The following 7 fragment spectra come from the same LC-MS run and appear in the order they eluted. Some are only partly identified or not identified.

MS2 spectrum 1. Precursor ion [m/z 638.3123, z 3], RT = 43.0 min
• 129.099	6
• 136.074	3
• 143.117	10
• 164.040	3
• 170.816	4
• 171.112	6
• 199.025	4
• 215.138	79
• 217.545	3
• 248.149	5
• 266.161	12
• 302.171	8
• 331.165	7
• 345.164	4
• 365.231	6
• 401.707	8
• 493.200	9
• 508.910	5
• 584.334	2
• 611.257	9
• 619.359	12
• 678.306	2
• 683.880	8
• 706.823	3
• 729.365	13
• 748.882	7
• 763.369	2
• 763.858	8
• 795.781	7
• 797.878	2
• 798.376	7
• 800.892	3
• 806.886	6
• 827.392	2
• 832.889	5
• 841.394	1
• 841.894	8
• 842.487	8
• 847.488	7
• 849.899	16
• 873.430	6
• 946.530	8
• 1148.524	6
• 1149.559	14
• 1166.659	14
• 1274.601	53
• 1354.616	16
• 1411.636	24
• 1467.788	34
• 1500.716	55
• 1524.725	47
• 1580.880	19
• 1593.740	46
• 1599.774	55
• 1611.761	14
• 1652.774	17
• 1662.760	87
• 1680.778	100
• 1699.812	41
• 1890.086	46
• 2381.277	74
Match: HKVYAC[+58.0055]EVTHQGLSSPV
Chance of being right: 85%
Other contenders: anything else (confidence 15%)
Fragment ions: y2 (215.138); y3 (302.171); b2 (266.161); b3 (365.231); b11 (1354.616); b12 (1411.636); b13 (1524.725); b14 (1611.761); b15^2 (849.899); b2-H2O (248.149); b14-H2O (1593.740); b14-NH3^2 (797.878); b15-H2O (1680.778); b15-NH3^2 (841.394); Imm-Y (136.074)

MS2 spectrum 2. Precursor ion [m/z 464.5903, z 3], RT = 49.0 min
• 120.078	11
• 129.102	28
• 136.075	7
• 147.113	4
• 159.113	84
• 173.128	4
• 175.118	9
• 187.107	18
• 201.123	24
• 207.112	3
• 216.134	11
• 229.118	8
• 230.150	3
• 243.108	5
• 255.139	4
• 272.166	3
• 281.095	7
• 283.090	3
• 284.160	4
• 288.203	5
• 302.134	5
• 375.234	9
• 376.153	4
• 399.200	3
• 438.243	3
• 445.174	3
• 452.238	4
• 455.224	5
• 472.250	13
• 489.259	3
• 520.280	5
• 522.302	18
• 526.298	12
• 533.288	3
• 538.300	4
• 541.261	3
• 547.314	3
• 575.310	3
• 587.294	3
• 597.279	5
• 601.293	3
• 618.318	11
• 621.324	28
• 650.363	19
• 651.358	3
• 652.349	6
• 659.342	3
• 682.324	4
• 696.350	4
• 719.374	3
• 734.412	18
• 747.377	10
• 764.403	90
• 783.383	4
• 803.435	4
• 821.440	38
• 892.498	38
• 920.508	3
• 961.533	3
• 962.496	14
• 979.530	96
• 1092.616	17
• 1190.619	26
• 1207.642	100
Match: TKNQVSLTC[+58.0055]LVK
Chance of being right: 90%
Fragment ions: y1 (147.113); y4 (520.280); y5 (621.324); y6 (734.412); y7 (821.440); y8 (920.508); b2 (230.150); b4 (472.250); y1-H2O (129.102); y7-H2O (803.435); b4-NH3 (455.224)

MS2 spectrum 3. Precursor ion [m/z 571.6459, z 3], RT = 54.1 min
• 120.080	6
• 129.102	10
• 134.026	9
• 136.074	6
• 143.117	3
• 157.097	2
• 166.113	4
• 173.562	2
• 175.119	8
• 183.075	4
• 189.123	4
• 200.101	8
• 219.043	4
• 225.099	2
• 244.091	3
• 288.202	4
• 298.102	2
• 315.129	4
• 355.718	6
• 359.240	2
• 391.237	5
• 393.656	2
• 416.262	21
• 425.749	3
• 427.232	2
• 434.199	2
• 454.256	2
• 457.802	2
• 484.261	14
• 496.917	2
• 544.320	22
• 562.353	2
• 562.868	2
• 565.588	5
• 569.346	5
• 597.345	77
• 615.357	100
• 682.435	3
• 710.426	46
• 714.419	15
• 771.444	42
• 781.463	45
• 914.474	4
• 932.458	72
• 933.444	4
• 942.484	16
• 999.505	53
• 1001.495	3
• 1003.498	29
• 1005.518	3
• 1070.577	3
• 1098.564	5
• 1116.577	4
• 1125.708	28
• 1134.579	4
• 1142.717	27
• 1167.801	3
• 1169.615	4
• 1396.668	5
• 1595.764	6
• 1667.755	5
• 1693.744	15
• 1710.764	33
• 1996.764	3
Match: RAAQGLLAC[+58.0055]GVAQGALR
Chance of being right: 90%
Fragment ions: y1 (175.119); y2 (288.202); y3 (359.240); y4 (416.262); y5 (544.320); y6 (615.357); y7 (714.419); y8 (771.444); y9 (932.458); y10 (1003.498); y11 (1116.577); b5 (484.261); b6 (597.345); b7 (710.426); b7^2 (355.718); b8 (781.463); b8^2 (391.237); b9 (942.484); b10 (999.505); b11 (1098.564); b12 (1169.615); a7 (682.435); a11 (1070.577); int GV-CO (129.102); int GV (157.097); int AQ (200.101); int C[+58.0055]G (219.043)

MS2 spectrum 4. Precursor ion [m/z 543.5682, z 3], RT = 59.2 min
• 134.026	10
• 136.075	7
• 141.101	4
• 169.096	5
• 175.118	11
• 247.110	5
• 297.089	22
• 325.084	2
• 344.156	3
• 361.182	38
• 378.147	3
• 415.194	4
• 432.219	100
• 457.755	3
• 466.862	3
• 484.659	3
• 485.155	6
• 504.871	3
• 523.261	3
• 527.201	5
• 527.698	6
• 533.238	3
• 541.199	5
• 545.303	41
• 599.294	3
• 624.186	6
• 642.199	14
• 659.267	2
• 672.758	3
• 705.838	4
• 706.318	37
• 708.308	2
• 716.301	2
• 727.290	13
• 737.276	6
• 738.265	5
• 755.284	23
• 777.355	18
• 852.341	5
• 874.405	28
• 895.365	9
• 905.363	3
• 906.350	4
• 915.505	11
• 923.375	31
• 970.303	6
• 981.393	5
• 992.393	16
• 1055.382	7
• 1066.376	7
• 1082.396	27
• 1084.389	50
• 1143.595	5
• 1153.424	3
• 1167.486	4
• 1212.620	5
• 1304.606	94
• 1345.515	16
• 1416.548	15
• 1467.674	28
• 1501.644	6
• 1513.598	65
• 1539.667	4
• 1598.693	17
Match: C[+58.0055]YC[+58.0055]RIPAC[+58.0055]IAGER
Chance of being right: 90%
Fragment ions: y1 (175.118); y3 (361.182); y4 (432.219); y5 (545.303); y6 (706.318); y7 (777.355); y8 (874.405); y10 (1143.595); y11 (1304.606); y12 (1467.674); b2 (325.084); b4 (642.199); b5 (755.284); b5^2 (378.147); b6 (852.341); b7 (923.375); b8 (1084.389); y3-NH3 (344.156); y4-NH3 (415.194); b4-H2O (624.186); b5-H2O (737.276); b5-NH3 (738.265); b7-H2O (905.363); b7-NH3 (906.350); b8-H2O (1066.376); a1 (134.026); a2 (297.089); a5 (727.290); int PA-CO (141.101); int PA (169.096); Imm-Y (136.075)

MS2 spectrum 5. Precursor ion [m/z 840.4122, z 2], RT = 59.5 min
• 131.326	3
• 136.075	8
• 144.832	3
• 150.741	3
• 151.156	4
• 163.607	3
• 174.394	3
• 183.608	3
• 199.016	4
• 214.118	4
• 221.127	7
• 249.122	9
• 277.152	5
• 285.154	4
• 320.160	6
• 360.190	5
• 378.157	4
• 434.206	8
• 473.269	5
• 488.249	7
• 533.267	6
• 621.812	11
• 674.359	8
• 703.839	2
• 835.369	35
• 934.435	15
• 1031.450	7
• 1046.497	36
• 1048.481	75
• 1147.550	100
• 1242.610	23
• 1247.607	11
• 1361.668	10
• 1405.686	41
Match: TFANVVNVC[+58.0055]GNQSIR
Chance of being right: 90%
Fragment ions: y6 (674.359); y7 (835.369); y8 (934.435); y9 (1048.481); y10 (1147.550); b2 (249.122); b3 (320.160); b4 (434.206); b5 (533.267); y9-NH3 (1031.450); a2 (221.127); int NV (214.118); int ANV (285.154)

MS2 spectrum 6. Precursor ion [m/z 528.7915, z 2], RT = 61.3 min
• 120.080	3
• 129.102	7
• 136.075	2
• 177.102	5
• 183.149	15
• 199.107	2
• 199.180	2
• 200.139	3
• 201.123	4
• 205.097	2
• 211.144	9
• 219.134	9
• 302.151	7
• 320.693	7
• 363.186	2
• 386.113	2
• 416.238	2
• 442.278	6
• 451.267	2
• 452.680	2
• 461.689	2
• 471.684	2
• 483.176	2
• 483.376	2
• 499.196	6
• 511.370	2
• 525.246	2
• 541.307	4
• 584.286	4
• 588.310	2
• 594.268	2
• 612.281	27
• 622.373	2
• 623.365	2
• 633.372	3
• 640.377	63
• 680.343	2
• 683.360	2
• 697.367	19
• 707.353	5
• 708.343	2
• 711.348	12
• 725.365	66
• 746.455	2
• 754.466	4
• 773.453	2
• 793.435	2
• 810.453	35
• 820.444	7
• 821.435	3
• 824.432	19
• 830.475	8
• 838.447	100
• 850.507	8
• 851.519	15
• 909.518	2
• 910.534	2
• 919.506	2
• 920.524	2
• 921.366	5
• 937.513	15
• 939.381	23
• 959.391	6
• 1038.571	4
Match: LLSHC[+58.0055]LLVT
Chance of being right: 75%
Other contenders: anything else (confidence 25%)
Fragment ions: y2 (219.134); b4 (451.267); b5 (612.281); b6 (725.365); b6^2 (363.186); b7 (838.447); b8 (937.513); y2-H2O (201.123); y5-H2O (588.310); b5-H2O (594.268); b6-H2O (707.353); b7-H2O (820.444); b8-H2O (919.506); a2 (199.180); a5 (584.286); a6 (697.367); a7 (810.453); a8 (909.518); int SHC[+58.0055] (386.113); int LSHC[+58.0055] (499.196); int HC[+58.0055]LL (525.246)

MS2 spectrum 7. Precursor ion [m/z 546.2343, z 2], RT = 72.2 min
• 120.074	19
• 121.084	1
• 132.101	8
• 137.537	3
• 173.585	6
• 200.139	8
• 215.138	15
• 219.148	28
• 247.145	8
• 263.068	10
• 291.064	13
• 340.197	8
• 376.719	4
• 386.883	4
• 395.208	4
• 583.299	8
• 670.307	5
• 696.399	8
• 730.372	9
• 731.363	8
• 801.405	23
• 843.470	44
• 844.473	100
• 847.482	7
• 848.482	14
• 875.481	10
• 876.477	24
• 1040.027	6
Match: C[+58.0055]EAFGWHAI
Chance of being right: 90%
Fragment ions: y1 (132.101); y3 (340.197); y5 (583.299); y6 (730.372); y7 (801.405); b2 (291.064); a2 (263.068)

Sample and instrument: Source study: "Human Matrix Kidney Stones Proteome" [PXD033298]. Sample species: Homo sapiens. Proteolysis: trypsin. Mass spectrometer used: Orbitrap Fusion.